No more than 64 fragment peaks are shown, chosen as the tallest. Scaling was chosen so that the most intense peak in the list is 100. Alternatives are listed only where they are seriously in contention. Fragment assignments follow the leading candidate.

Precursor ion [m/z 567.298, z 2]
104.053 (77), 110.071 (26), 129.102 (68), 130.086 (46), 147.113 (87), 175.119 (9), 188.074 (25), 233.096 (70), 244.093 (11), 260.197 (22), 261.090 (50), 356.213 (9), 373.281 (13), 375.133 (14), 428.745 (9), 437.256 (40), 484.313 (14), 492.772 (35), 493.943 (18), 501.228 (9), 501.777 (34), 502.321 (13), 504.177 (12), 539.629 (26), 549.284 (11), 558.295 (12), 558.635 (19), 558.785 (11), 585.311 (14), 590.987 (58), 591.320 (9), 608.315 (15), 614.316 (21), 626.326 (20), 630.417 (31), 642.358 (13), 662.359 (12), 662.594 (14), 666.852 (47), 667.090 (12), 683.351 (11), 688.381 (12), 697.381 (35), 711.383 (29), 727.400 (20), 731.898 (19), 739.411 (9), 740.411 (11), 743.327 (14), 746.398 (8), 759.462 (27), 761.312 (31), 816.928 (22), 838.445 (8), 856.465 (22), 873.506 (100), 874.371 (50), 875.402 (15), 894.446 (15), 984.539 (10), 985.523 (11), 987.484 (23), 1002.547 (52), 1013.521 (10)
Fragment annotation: 147.113 = y1 +K | 260.197 = y2 +I | 373.281 = y3 +L | 502.321 = y4 +E | 630.417 = y5 +K | 759.462 = y6 +E | 873.506 = y7 +N | 437.256 = y7(2+) | 1002.547 = y8 +E | 501.777 = y8(2+) | 261.090 = b2 +ME | 375.133 = b3 +N | 504.177 = b4 +E | 761.312 = b6 +KE | 987.484 = b8 +LI | 129.102 = y1-H2O | 130.086 = y1-NH3 | 484.313 = y4-H2O | 428.745 = y7-NH3(2+) | 984.539 = y8-H2O | 985.523 = y8-NH3 | 492.772 = y8-H2O(2+) | 233.096 = a2 | 558.295 = parent-H2O(2+) | 558.785 = parent-NH3(2+) | 244.093 = int(EN) | 501.228 = int(ENEK) | 104.053 = immonium M
Proposed peptide: MENEKELIK
Certainty: secure
Other possibilities: none close
Mods: none
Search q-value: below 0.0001
Protein match: Uncharacterized protein (Amuc_1368, B2UKR9)
Position in protein: 1-9
Protein's organism: Akkermansia muciniphila
Stretches of unproven order: none

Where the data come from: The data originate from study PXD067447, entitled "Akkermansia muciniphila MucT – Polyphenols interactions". Origin (species): Akkermansia muciniphila ATCC BAA-835. Sample details: strain: MucT (ATCC BAA-835); material: cells; medium: basal medium; treatment: vehicle control; time: 12 h. Protein digestion was performed with trypsin. Acquisition details: instrument Orbitrap Exploris 480, fragmentation HCD.